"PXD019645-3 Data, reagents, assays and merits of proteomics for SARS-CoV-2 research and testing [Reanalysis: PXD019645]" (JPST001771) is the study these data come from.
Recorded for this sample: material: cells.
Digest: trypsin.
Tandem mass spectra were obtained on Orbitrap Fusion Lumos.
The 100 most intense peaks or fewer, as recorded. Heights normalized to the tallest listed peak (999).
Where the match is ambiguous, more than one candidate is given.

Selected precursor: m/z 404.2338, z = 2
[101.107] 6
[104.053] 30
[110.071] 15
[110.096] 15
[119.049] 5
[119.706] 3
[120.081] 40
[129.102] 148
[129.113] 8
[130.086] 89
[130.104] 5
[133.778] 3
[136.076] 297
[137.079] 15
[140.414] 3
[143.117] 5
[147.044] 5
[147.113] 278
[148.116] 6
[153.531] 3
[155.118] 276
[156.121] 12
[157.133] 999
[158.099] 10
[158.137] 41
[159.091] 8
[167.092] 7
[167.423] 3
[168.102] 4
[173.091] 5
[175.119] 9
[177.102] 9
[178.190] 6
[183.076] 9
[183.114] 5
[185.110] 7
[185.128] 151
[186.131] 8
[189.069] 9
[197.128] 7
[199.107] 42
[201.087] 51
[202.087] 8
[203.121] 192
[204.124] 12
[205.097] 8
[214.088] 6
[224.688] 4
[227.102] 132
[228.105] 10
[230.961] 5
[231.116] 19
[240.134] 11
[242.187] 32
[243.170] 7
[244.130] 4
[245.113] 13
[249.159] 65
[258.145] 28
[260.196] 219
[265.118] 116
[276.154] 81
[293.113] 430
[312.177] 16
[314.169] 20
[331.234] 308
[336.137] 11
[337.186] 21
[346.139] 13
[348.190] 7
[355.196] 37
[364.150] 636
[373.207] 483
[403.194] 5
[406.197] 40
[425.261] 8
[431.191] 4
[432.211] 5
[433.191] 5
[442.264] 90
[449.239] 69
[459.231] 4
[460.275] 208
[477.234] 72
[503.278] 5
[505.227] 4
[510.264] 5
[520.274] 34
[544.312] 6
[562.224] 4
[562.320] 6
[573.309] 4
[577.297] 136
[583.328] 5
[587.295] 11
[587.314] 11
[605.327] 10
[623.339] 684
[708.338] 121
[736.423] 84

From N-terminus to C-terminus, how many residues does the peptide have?
7 residues.

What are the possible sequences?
{"ALYEALK": "good", "ALYEAIK": "speculative"}

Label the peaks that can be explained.
147.113 y1; 260.196 y2; 331.234 y3; 460.275 y4; 623.339 y5; 312.177 y5++; 736.423 y6; 185.128 b2; 348.190 b3; 477.234 b4; 129.102 y1-H2O; 130.086 y1-NH3; 242.187 y2-H2O; 243.170 y2-NH3; 442.264 y4-H2O; 605.327 y5-H2O; 157.133 a2; 449.239 a4; 173.091 internal EA-CO; 183.076 internal EA-H2O; 201.087 internal EA; 265.118 internal YE-CO; 293.113 internal YE; 314.169 internal EAL; 346.139 internal YEA-H2O; 364.150 internal YEA; 406.197 internal LYE; 101.107 immonium K; 136.076 immonium Y; 130.104 y1-H2O isotope; 137.079 immonium Y isotope; 148.116 y1 isotope; 158.137 a2 isotope; 186.131 b2 isotope
Further peaks fit a co-eluting peptide: VMGFPEK (2+), giving 231.116 b2; 276.154 y2; 373.207 y3; 520.274 y4; 577.297 y5; 708.338 y6